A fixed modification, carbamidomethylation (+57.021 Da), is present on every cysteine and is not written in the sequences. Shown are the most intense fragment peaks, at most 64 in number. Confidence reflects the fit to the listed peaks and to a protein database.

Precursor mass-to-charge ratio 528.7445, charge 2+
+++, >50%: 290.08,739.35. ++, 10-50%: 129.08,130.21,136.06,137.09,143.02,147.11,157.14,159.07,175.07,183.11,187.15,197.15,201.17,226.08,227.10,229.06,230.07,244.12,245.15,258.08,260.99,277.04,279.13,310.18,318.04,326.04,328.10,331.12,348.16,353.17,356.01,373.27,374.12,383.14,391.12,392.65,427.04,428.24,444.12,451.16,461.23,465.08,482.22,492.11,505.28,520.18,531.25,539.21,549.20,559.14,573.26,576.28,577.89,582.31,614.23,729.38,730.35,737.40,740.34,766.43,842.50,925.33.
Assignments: 129.08 [y1-H2O], 136.06 [imm Y], 147.11 [y1], 159.07 [imm W], 244.12 [y2-NH3], 260.99 [y2], 290.08 [a2], 318.04 [b2], 331.12 [y3-NH3], 348.16 [y3], 461.23 [y4], 520.18 [prec-H2O^2], 576.28 [y5], 739.35 [y6], 740.34 [y6+i], 925.33 [y7]
Top hit: MWYDLSNK
Estimated probability: 0.99
Modifications: none | Monoisotopic mass: 1055.4746 Da | Mass error: -0.2 ppm | Explained intensity: 40% | Bond coverage: 7 of 7 | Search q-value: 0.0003 | Species: Trichodesmium erythraeum | Residues the ladder does not order: none

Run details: Species: Trichodesmium erythraeum IMS101. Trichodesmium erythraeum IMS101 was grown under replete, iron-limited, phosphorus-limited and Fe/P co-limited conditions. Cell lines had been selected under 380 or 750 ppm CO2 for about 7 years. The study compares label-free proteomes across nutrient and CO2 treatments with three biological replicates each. Recorded for this sample: strain: IMS101. Digestion was done with trypsin. Source instrument: Orbitrap Fusion. Low-resolution MS/MS; allow 0.5 m/z on fragment masses.